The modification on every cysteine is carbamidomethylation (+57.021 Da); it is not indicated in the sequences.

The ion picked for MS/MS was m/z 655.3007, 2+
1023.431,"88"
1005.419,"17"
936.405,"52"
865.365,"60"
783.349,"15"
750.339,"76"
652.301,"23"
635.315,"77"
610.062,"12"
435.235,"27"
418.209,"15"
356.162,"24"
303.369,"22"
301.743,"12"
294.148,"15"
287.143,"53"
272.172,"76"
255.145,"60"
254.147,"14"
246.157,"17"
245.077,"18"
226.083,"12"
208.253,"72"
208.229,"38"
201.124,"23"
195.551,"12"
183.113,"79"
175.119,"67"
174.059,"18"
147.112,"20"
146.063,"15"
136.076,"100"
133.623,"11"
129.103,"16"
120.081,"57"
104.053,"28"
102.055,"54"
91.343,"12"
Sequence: [Acetyl]-MLSADDAEYPR (90%)
PTMs: acetylation on the N-terminus | Theoretical neutral mass: 1308.5656 Da | Error: +16.2 ppm | Bond coverage: 9 of 10 | Protein match: SRC kinase signaling inhibitor 1 (SRCIN1, A0ABI7YIY5) | Position in protein: 148-158 | Precursor neutral mass: 1308.587 Da
Annotated peaks: {"y1": 175.119, "y2": 272.172, "y3": 435.235, "y5": 635.315, "y6": 750.339, "y7": 865.365, "y8": 936.405, "y9": 1023.431, "b1": 174.059, "b2": 287.143, "y2-NH3": 255.145, "y3-NH3": 418.209, "y9-H2O": 1005.419, "b3-H2O": 356.162, "a1": 146.063, "internal LS-H2O": 183.113, "internal LS": 201.124, "imm E": 102.055, "imm M": 104.053, "imm Y": 136.076}

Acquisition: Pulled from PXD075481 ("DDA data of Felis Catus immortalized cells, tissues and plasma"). Sample organism: Felis catus. The sample: material: brain tissue; health: healthy. Digestion enzyme: trypsin. Note that the data were acquired on Q Exactive HF with HCD fragmentation.